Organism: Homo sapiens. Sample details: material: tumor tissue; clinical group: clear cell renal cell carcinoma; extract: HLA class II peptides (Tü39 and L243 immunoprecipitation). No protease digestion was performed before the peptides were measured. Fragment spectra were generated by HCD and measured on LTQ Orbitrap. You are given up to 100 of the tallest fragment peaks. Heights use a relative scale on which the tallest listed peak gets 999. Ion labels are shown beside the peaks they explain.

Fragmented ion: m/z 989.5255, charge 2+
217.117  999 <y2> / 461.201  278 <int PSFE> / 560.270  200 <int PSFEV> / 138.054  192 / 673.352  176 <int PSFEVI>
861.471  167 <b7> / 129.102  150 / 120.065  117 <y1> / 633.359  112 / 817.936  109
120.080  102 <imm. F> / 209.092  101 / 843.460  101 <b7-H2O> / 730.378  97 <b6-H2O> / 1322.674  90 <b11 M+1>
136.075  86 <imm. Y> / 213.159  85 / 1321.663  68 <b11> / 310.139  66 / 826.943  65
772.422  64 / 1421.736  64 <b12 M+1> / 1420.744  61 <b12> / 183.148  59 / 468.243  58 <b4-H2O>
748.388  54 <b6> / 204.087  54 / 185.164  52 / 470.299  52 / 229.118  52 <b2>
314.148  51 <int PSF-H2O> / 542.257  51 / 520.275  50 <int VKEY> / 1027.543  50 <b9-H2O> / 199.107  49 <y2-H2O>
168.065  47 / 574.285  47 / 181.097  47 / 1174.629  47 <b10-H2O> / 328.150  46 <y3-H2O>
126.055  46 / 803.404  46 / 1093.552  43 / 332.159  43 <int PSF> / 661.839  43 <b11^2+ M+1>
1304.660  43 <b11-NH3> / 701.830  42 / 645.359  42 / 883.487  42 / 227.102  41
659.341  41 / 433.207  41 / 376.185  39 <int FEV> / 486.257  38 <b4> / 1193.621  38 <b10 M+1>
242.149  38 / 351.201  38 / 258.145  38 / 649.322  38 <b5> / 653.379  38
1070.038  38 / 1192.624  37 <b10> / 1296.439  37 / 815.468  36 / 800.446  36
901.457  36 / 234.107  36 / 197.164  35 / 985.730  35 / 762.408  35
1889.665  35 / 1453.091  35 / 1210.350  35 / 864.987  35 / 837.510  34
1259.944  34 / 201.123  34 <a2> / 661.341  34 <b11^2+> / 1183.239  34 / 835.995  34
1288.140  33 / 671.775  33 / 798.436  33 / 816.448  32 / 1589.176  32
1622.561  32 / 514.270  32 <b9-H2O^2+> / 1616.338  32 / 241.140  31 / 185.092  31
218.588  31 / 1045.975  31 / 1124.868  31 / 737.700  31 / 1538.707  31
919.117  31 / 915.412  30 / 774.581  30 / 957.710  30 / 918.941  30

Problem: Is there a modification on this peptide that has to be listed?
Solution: The answer is no.

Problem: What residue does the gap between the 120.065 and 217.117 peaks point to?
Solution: Peak-to-peak difference 97.052; matches proline (P), residue mass 97.053.

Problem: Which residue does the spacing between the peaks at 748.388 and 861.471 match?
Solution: Peak-to-peak difference 113.083; matches leucine or isoleucine (L/I), residue mass 113.084.

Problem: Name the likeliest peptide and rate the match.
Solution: EVKEYVLPSFEVIVEPT (confidence 99%)

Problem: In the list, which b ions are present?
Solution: b2, b4, b5, b6, b7, b10, b11 and b12.